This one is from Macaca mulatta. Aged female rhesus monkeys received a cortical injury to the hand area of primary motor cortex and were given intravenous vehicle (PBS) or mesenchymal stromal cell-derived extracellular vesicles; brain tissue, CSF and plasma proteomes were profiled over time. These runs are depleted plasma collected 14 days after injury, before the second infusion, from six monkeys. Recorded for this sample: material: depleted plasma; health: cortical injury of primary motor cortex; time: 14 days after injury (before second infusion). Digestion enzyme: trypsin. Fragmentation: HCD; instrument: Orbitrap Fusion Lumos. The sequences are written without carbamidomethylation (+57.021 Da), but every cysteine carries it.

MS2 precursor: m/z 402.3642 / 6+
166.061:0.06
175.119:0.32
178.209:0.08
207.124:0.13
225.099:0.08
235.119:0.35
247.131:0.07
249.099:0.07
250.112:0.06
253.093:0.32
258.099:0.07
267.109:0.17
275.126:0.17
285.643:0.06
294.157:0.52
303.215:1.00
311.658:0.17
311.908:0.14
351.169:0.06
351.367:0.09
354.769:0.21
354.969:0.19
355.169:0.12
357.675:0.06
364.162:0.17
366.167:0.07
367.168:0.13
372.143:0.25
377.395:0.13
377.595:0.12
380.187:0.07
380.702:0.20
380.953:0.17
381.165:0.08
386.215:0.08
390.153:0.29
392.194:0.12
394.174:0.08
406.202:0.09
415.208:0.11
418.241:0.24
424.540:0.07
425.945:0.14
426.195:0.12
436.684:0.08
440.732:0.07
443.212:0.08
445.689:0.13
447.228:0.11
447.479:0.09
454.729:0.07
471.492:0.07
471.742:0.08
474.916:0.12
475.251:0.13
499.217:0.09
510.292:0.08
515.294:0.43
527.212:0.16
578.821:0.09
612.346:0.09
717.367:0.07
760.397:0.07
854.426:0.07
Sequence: DHHHPHEPHEHGRPPPPDKR - 99%
Modifications: none
Chemical formula: C104H149N39O29
Theoretical neutral mass: 2408.1383 Da
Precursor mass error: +1.3 ppm
Intensity explained: 55%
Cleavages seen: 13 of 19
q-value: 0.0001
From protein: Histidine-rich glycoprotein (HRG, F6ZZL9)
Position in protein: 286-305
Residues whose order the peaks leave open: D1-H2, P5-H6, H9-E10, G12-P15
What each peak is:
y1+	175.119
HP-CO internal	207.124
a2+	225.099
HP internal	235.119
HH-CO internal	247.131
HE-H2O internal	249.099
b2+	253.093
HE internal	267.109
HH internal	275.126
y2+	303.215
PHE internal	364.162
b3-H2O+	372.143
b6++	381.165
y10+++	386.215
b3+	390.153
y3+	418.241
b7-H2O++	436.684
b7++	445.689
y12+++	474.916
y12+++ isotope	475.251
a4+	499.217
y9++	510.292
y4+	515.294
b4+	527.212
y10++	578.821
y5+	612.346
y13++	760.397